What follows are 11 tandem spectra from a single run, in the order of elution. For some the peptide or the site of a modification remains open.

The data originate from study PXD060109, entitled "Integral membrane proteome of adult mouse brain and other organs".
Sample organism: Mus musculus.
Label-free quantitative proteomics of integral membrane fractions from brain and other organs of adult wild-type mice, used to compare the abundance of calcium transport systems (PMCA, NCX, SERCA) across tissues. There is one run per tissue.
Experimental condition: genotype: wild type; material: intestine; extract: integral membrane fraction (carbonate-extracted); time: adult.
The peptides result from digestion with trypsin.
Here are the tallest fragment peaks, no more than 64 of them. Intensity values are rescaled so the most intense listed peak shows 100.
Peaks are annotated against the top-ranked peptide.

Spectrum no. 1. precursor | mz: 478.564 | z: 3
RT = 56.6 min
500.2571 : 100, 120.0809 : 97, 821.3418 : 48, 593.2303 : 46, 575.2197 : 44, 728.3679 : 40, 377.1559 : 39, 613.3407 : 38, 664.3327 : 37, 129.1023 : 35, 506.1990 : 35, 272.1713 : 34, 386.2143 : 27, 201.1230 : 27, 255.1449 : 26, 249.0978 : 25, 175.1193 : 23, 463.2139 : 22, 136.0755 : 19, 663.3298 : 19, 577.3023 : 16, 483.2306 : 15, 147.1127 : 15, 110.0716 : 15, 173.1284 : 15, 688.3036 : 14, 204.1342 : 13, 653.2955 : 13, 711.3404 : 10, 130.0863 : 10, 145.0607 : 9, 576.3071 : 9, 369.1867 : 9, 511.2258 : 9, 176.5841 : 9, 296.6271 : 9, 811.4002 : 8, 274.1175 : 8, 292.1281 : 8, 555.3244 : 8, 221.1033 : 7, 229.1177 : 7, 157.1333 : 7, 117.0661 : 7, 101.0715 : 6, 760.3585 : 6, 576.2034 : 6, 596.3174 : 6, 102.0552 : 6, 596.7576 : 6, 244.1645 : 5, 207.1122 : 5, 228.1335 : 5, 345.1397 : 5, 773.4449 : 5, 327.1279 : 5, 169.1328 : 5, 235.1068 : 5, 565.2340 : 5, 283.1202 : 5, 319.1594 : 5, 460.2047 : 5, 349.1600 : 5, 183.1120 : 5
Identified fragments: 175.1193 y1, 272.1713 y2, 386.2143 y3, 500.2571 y4, 613.3407 y5, 728.3679 y6, 249.0978 b2, 377.1559 b3, 506.1990 b4, 593.2303 b5, 821.3418 b7, 255.1449 y2-17, 369.1867 y3-17, 483.2306 y4-17, 596.3174 y5-17, 711.3404 y6-17, 575.2197 b5-18, 576.2034 b5-17, 688.3036 b6-18, 221.1033 a2, 349.1600 a3, 565.2340 a5, 173.1284 internal SL-28, 183.1120 internal SL-18, 201.1230 internal SL, 228.1335 internal IN, 229.1177 internal LD, 327.1279 internal QES-18, 345.1397 internal QES, 101.0715 Imm-Q, 102.0552 Imm-E, 110.0716 Imm-H
Leading candidate: (pyro)-QHQESLDINNPR
Confidence in the match: very high
Likely interfering peptide: SGFSLGSDGK (2+, m/z 477.73): 145.0607 b2, 147.1127 y1, 204.1342 y2, 292.1281 b3, 319.1594 y3, 463.2139 y5, 663.3298 y7

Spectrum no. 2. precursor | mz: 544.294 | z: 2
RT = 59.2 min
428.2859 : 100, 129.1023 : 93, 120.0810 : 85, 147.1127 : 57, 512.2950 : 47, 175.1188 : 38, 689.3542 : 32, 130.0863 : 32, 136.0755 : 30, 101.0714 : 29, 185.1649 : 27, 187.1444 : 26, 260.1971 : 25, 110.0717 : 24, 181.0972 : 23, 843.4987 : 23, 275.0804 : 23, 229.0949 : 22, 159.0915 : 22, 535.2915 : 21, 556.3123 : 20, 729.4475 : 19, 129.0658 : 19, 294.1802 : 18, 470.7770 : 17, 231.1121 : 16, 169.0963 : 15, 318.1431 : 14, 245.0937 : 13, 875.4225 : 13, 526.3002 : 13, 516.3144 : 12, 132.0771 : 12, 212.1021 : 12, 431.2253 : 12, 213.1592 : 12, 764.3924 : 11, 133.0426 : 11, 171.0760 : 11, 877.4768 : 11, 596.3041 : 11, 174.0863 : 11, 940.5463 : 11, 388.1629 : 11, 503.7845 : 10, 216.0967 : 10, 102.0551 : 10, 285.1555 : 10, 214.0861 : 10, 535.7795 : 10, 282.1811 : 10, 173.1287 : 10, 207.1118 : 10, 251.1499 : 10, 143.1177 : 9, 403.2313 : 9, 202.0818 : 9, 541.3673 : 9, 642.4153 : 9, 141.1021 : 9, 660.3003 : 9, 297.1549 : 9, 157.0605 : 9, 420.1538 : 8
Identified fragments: 147.1127 y1, 260.1971 y2, 428.2859 y4, 541.3673 y5, 642.4153 y6, 729.4475 y7, 843.4987 y8, 940.5463 y9, 470.7770 y9^2+, 245.0937 b2, 660.3003 b6, 129.1023 y1-18, 130.0863 y1-17, 181.0972 b2-64, 596.3041 b6-64, 764.3924 b8-64, 877.4768 b9-64, 512.2950 parent-64^2+, 535.2915 parent-18^2+, 535.7795 parent-17^2+, 282.1811 internal IPA
Leading candidate: M(ox)PNSTIPALK
Confidence in the match: very high

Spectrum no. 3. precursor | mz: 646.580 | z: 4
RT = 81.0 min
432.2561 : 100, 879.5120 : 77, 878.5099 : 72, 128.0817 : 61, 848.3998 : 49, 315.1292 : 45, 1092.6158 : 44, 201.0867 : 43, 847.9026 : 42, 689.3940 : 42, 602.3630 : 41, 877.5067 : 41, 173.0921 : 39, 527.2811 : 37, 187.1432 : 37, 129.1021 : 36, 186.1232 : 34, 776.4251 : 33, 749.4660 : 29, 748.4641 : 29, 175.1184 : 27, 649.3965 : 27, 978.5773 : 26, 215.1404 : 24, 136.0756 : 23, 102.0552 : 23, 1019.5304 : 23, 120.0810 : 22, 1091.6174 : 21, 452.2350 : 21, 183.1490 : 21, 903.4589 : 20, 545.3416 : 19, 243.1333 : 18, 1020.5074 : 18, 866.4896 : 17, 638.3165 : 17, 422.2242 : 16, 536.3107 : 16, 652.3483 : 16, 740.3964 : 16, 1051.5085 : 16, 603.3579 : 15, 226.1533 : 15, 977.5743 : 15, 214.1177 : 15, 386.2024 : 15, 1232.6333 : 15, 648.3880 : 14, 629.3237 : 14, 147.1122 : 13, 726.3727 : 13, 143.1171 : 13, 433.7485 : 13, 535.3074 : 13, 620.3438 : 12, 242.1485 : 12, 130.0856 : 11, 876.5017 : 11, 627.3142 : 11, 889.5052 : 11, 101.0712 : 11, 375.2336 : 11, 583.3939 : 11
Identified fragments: 175.1184 y1, 375.2336 y3, 432.2561 y4, 545.3416 y5, 602.3630 y6, 689.3940 y7, 776.4251 y8, 889.5052 y9, 226.1533 b2, 527.2811 b5, 652.3483 b12^2+, 847.9026 b15^2+, 1020.5074 y19-17^2+, 102.0552 Imm-E, 848.3998 b15^2+ 13C
Leading candidate: KPTEAPPKEPLDM(ox)EDLSSGLGVTR
Confidence in the match: high
Likely interfering peptide: AENVEVILTSSK (2+, m/z 645.35): 147.1122 y1, 201.0867 b2, 315.1292 b3, 422.2242 y4, 535.3074 y5, 648.3880 y6, 876.5017 y8

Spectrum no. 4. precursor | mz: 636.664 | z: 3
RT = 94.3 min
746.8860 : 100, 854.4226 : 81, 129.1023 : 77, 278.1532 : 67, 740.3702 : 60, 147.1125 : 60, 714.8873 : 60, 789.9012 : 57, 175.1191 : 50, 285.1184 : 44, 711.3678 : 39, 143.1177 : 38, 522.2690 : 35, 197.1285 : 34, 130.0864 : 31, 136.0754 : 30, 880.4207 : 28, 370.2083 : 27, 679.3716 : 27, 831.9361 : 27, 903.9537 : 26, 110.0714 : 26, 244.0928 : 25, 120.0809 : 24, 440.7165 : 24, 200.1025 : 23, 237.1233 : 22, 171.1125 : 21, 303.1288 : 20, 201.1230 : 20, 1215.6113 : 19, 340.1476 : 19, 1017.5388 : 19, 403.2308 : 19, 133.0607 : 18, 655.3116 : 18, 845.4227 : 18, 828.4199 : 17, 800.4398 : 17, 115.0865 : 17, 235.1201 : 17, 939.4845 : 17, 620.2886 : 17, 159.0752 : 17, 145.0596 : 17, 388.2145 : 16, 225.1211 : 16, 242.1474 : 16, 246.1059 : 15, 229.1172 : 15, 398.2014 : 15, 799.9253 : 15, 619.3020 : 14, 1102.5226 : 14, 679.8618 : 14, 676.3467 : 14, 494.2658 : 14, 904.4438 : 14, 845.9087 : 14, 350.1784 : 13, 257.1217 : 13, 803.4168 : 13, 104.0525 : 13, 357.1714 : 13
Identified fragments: 147.1125 y1, 278.1532 y2, 1017.5388 y8, 711.3678 y12^2+, 746.8860 y13^2+, 803.4168 y14^2+, 831.9361 y15^2+, 145.0596 b2, 246.1059 b3, 303.1288 b4, 129.1023 y1-18, 130.0864 y1-17, 679.3716 y12-64^2+, 714.8873 y13-64^2+, 285.1184 b4-18, 398.2014 b5-18, 242.1474 internal GIA, 104.0525 Imm-M
Leading candidate: SGTGIAAM(ox)SVMRPELIMK
Confidence in the match: moderate
Alternative assignments: SGTGIAAMSVM(ox)RPELIMK (very low)
These differ only in where the modification sits.

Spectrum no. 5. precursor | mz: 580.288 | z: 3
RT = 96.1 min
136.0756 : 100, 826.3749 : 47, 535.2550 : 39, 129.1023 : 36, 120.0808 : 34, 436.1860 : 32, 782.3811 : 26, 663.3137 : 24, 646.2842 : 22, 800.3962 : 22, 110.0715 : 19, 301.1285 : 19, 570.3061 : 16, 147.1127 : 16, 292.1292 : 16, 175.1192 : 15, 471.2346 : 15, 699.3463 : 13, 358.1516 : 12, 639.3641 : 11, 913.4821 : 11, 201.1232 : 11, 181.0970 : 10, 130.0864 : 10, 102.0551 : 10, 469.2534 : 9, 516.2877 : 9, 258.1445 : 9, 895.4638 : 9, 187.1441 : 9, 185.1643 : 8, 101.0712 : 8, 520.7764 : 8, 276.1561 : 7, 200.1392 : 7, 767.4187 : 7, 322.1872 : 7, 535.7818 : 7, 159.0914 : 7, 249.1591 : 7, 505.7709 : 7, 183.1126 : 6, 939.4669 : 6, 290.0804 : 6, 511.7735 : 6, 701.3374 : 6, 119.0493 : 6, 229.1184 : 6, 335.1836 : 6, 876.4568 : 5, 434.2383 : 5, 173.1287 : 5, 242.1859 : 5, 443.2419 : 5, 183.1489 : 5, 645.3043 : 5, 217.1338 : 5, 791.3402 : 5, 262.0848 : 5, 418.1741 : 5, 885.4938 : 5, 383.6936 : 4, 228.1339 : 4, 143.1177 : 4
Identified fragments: 147.1127 y1, 276.1561 y2, 436.1860 y3, 535.2550 y4, 663.3137 y5, 826.3749 y6, 939.4669 y7, 301.1285 b2, 358.1516 b3, 471.2346 b4, 570.3061 b5, 699.3463 b6, 800.3962 b7, 913.4821 b8, 129.1023 y1-18, 130.0864 y1-17, 258.1445 y2-18, 418.1741 y3-18, 645.3043 y5-18, 646.2842 y5-17, 782.3811 b7-18, 895.4638 b8-18, 443.2419 a4, 200.1392 internal QV-28, 201.1232 internal VE-28, 228.1339 internal QV, 229.1184 internal VE, 262.0848 internal C(cam)E-28, 290.0804 internal C(cam)E, 292.1292 internal YQ, 101.0712 Imm-Q, 102.0551 Imm-E, 110.0715 Imm-H, 136.0756 Imm-Y
Leading candidate: YHGLVETLYQVC(cam)EK
Confidence in the match: very high

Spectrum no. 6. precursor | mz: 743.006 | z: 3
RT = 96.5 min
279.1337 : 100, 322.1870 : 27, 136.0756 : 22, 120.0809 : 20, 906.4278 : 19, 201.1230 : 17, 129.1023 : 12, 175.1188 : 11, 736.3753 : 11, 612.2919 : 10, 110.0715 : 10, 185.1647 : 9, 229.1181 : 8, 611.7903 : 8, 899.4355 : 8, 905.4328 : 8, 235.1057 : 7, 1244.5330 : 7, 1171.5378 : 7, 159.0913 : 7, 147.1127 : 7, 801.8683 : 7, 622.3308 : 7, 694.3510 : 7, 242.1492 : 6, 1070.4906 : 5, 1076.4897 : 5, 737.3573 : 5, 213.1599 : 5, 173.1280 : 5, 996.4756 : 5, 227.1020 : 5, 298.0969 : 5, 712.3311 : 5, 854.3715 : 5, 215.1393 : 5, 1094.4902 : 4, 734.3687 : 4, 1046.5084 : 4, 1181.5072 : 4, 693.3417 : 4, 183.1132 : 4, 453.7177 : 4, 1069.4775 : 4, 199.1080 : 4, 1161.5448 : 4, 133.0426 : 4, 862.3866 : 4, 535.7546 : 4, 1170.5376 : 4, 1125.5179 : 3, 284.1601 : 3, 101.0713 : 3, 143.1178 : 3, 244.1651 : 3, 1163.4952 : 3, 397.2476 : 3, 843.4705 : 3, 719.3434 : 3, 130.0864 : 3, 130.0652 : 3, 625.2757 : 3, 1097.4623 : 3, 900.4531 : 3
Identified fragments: 175.1188 y1, 322.1870 y2, 622.3308 y5, 736.3753 y6, 899.4355 y7, 1046.5084 y8, 801.8683 y13^2+, 229.1181 b2, 625.2757 b5, 1181.5072 b10, 719.3434 y6-17, 862.3866 b8-18, 1163.4952 b10-18, 201.1230 a2, 110.0715 Imm-H, 120.0809 Imm-F, 133.0426 Imm-C(cam), 136.0756 Imm-Y, 159.0913 Imm-W
Leading candidate: EVVC(cam)HPSAWDFYNGKDFR
Confidence in the match: very high

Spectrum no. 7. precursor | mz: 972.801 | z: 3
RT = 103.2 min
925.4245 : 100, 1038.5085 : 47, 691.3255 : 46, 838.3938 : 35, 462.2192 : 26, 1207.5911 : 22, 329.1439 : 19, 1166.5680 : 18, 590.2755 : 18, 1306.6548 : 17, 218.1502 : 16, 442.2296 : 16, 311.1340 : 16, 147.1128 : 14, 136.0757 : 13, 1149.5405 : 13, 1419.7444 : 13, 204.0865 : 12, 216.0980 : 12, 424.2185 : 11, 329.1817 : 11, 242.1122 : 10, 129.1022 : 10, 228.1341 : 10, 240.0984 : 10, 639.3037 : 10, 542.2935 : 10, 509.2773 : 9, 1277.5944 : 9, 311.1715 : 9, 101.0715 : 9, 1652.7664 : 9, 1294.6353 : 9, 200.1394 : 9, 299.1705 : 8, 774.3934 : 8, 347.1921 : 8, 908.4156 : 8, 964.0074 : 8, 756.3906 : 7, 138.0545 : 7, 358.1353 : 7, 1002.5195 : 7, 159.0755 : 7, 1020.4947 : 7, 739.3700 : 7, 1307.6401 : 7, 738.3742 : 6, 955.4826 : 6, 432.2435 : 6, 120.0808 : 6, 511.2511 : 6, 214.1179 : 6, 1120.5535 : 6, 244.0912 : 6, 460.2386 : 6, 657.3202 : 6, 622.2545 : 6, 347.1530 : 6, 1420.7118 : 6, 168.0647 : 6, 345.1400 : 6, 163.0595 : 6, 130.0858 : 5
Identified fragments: 147.1128 y1, 218.1502 y2, 347.1921 y3, 462.2192 y4, 590.2755 y5, 691.3255 y6, 838.3938 y7, 925.4245 y8, 1038.5085 y9, 1166.5680 y10, 1294.6353 y11, 159.0755 b2, 347.1530 b4, 460.2386 b5, 774.3934 b8, 129.1022 y1-18, 130.0858 y1-17, 200.1394 y2-18, 329.1817 y3-18, 1020.4947 y9-18, 1149.5405 y10-17, 1277.5944 y11-17, 639.3037 y11-17^2+, 242.1122 b3-18, 329.1439 b4-18, 442.2296 b5-18, 657.3202 b7-18, 756.3906 b8-18, 432.2435 a5, 214.1179 internal VN, 216.0980 internal SQ, 228.1341 internal QV, 244.0912 internal NE, 345.1400 internal TQD, 358.1353 internal GGNE, 101.0715 Imm-Q, 120.0808 Imm-F, 136.0757 Imm-Y
Leading candidate: GTTSISQVNLTYGGNEQQLSFTQDEAK
Confidence in the match: very high

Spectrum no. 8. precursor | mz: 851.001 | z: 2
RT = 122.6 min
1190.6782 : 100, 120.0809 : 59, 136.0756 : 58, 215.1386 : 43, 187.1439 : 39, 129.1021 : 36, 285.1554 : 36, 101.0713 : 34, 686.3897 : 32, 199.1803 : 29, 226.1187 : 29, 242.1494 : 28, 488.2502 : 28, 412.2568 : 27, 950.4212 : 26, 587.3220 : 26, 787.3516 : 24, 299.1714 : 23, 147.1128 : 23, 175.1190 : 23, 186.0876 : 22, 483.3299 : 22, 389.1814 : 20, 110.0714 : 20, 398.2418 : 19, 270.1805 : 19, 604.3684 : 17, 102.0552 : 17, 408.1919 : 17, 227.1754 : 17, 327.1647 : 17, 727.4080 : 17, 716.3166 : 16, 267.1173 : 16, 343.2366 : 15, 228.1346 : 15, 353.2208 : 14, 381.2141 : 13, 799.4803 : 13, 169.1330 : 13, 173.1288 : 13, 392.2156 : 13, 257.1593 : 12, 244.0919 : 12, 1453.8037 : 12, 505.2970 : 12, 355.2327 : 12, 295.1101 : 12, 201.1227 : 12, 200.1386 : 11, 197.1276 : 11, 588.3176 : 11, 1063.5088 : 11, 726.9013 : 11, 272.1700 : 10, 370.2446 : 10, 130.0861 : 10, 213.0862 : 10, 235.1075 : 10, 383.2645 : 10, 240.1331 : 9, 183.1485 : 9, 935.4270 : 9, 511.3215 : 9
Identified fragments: 147.1128 y1, 392.2156 y4, 505.2970 y5, 604.3684 y6, 1190.6782 y11, 227.1754 b2, 355.2327 b3, 412.2568 b4, 511.3215 b5, 129.1021 y1-18, 130.0861 y1-17, 587.3220 y11-17^2+, 199.1803 a2, 483.3299 a5, 285.1554 internal QGV, 299.1714 internal LQG, 389.1814 internal PQY, 398.2418 internal LQGV, 488.2502 internal VPQY, 686.3897 internal PQYVVV, 101.0713 Imm-Q, 136.0756 Imm-Y
Leading candidate: LLQGVPQYVVVITSGK
Confidence in the match: very high

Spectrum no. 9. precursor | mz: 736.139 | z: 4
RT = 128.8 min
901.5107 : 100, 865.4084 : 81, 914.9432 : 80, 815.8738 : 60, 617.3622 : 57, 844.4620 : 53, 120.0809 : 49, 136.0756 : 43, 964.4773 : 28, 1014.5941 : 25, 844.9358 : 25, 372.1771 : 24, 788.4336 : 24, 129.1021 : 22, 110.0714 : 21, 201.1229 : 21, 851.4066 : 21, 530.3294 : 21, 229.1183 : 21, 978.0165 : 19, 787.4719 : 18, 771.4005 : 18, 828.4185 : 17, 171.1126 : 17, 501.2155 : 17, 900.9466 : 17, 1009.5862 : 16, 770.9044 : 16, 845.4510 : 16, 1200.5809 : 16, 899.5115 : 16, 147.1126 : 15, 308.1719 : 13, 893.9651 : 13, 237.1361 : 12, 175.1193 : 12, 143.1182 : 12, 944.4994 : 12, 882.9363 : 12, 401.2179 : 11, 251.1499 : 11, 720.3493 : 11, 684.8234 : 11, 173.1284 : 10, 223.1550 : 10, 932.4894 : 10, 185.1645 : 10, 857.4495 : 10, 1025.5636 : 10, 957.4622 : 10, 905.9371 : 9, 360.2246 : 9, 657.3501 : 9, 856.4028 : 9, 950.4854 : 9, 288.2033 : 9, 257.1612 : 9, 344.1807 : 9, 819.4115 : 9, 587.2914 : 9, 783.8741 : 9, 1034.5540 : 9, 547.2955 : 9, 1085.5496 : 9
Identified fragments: 147.1126 y1, 360.2246 y4, 530.3294 y6, 617.3622 y7, 787.4719 y9, 901.5107 y11, 1014.5941 y12, 372.1771 b3, 501.2155 b4, 684.8234 b12^2+, 815.8738 b14^2+, 865.4084 b15^2+, 914.9432 b16^2+, 964.4773 b17^2+, 932.4894 b28^3+, 129.1021 y1-18, 201.1229 y2-17, 856.4028 b15-18^2+, 905.9371 b16-18^2+, 344.1807 a3, 229.1183 internal DL, 110.0714 Imm-H, 120.0809 Imm-F
Leading candidate: (ac)-TDLEKPSITGHM(ox)FDVVVIGGGISGLAAAK
Confidence in the match: high
Likely interfering peptide: LGFTVFAGVLDKEGPGAEELR (3+, m/z 735.72): 171.1126 b2, 175.1193 y1, 288.2033 y2, 771.4005 y7, 828.4185 y8, 957.4622 y9, 1200.5809 y11

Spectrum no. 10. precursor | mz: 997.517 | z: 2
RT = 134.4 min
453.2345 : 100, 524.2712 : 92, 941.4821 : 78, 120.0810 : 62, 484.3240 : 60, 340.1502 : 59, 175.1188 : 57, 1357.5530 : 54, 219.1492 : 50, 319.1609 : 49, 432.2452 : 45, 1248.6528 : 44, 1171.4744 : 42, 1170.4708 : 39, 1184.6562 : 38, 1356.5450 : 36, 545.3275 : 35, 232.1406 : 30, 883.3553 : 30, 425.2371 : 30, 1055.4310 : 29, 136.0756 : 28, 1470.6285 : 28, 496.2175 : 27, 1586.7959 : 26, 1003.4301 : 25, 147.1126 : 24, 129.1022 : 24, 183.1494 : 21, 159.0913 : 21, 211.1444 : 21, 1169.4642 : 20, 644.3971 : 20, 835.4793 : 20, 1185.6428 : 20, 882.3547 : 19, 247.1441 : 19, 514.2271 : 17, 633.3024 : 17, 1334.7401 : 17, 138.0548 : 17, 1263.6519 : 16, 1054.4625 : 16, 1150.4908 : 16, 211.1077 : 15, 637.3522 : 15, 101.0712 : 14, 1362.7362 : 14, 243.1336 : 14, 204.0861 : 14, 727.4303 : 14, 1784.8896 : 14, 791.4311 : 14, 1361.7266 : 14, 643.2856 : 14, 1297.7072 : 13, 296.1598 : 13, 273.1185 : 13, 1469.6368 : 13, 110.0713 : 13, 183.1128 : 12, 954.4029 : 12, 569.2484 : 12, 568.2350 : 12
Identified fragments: 147.1126 y1, 319.1609 y3, 432.2452 y4, 545.3275 y5, 644.3971 y6, 791.4311 y7, 1248.6528 y11, 1361.7266 y12, 247.1441 b2, 633.3024 b7, 129.1022 y1-18, 727.4303 y7-64, 1184.6562 y11-64, 219.1492 a2, 273.1185 internal SGQ, 101.0712 Imm-Q, 120.0810 Imm-F, 1362.7362 y12 13C
Leading candidate: FVGGSGQISEQIM(ox)VLLGDK
Confidence in the match: very high

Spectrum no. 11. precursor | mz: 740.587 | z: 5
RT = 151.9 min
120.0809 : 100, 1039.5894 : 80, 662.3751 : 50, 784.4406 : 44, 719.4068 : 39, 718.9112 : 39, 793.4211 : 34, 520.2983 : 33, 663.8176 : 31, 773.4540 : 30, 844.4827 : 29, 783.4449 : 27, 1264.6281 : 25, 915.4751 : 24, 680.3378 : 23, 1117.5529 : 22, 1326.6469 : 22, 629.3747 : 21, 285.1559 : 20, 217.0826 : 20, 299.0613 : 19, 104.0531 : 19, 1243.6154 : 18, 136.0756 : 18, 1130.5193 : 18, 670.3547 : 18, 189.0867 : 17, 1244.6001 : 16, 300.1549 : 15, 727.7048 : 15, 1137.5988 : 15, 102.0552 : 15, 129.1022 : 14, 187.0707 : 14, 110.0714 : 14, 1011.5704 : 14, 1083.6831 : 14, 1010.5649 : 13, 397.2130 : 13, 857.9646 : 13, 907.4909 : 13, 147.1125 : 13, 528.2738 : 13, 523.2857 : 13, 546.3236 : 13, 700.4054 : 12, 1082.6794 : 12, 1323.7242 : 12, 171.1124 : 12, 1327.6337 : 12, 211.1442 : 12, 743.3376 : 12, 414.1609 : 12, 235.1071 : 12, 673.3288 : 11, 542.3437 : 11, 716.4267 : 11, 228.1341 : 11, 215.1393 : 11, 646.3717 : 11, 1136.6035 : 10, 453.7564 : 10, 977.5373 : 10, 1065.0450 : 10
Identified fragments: 147.1125 y1, 542.3437 y5, 629.3747 y6, 700.4054 y7, 1039.5894 y10, 520.2983 y10^2+, 1323.7242 y13, 662.3751 y13^2+, 718.9112 y14^2+, 784.4406 y15^2+, 523.2857 y15^3+, 857.9646 y16^2+, 915.4751 y17^2+, 1065.0450 y20^2+, 217.0826 b2, 1130.5193 b10, 1243.6154 b11, 129.1022 y1-18, 1326.6469 b12-18, 1327.6337 b12-17, 663.8176 b12-18^2+, 189.0867 a2, 171.1124 internal LG, 187.0707 internal GE, 211.1442 internal LP, 215.1393 internal IT, 228.1341 internal LN, 235.1071 internal AY, 285.1559 internal LGN, 300.1549 internal LGE, 102.0552 Imm-E, 104.0531 Imm-M, 110.0714 Imm-H, 120.0809 Imm-F, 136.0756 Imm-Y, 719.4068 y14^2+ 13C
Leading candidate: SELNAYSHEVITILGEIDFMLGNLPELASARPAK
Confidence in the match: high